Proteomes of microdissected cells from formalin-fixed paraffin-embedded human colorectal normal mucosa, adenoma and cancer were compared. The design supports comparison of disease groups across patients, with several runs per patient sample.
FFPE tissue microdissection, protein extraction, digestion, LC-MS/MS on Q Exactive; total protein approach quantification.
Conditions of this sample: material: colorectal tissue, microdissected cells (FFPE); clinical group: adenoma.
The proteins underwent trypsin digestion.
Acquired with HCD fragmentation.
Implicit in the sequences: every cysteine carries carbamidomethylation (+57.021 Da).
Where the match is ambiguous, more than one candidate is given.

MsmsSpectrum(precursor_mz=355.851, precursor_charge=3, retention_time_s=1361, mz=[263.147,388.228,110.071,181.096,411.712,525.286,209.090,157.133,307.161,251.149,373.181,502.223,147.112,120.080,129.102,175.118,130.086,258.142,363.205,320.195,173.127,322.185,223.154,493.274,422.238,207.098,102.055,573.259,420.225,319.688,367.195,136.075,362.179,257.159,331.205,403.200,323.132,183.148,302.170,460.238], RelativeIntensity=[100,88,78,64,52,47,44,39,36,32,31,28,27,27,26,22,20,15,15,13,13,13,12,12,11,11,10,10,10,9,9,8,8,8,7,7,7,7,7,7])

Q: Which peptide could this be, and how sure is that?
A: EPNSLHGGVR
How sure: firm, 99%

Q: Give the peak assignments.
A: {"y5++": 263.147, "y4+": 388.228, "H immonium": 110.071, "y8-NH3++": 411.712, "y5+": 525.286, "b2-H2O+": 209.090, "int(LH)": 251.149, "y1+": 175.118, "y7++": 363.205, "int(LH-CO)": 223.154, "a1+": 102.055, "y8++": 420.225, "y6++": 319.688, "y2-NH3+": 257.159, "y3+": 331.205, "b3-H2O+": 323.132, "y9-NH3++": 460.238}

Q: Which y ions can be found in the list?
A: y1, y3, y4, y5, y6, y7 and y8.

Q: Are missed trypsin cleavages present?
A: Zero.